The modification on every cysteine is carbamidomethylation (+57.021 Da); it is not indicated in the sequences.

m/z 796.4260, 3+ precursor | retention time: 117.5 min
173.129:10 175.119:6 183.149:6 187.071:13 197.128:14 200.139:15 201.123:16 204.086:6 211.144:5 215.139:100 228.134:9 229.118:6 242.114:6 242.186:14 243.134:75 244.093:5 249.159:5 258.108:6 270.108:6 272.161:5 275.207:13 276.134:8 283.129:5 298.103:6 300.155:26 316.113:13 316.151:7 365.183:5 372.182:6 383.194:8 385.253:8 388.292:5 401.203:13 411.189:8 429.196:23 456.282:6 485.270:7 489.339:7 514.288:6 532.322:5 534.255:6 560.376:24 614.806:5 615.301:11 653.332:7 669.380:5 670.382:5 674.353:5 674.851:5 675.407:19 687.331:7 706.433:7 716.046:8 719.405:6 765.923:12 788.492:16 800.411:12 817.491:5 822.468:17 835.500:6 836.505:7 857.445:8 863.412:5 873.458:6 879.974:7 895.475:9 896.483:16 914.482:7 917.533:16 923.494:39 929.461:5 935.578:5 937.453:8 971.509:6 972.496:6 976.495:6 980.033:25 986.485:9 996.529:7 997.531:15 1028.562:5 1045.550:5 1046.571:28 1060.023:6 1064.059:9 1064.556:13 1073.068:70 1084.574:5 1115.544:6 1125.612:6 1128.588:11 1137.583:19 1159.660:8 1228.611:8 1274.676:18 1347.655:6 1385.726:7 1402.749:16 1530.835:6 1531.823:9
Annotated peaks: 173.129 -> internal IS-CO, 187.071 -> internal EG, 201.123 -> internal IS, 215.139 -> a2, 229.118 -> internal DL, 242.186 -> internal LK, 243.134 -> b2, 244.093 -> internal QD, 272.161 -> a3, 275.207 -> y2, 298.103 -> internal EGE-H2O, 300.155 -> b3, 316.113 -> internal EGE, 316.151 -> internal ISD, 388.292 -> y3, 401.203 -> a4, 411.189 -> b4-H2O, 429.196 -> b4, 485.270 -> internal DLKQ, 489.339 -> y4, 560.376 -> y5, 614.806 -> b11^2, 675.407 -> y6, 765.923 -> y13^2, 788.492 -> y7, 822.468 -> y14^2, 879.974 -> y15^2, 914.482 -> y16-H2O^2, 917.533 -> y8, 923.494 -> y16^2, 971.509 -> y17-NH3^2, 980.033 -> y17^2, 1028.562 -> y9-H2O, 1046.571 -> y9, 1064.059 -> y19-H2O^2, 1064.556 -> y19-NH3^2, 1073.068 -> y19^2, 1128.588 -> y20-H2O^2, 1137.583 -> y20^2, 1159.660 -> y10, 1228.611 -> b11, 1274.676 -> y11, 1385.726 -> y12-NH3, 1402.749 -> y12, 1530.835 -> y13
Match: LEGEISDLKQDIEELDATLKK [high, 99%]
PTMs: none; Theoretical neutral mass: 2386.2479 Da; Precursor error: +3.5 ppm; Bonds covered: 19 of 20; Order not shown by the fragments: none

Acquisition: Sample source (organism): Nematostella vectensis. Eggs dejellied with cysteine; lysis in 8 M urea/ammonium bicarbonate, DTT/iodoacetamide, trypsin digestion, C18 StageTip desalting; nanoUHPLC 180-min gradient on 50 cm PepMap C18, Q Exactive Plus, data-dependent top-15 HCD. The peptides result from digestion with trypsin. Fragmentation used: HCD.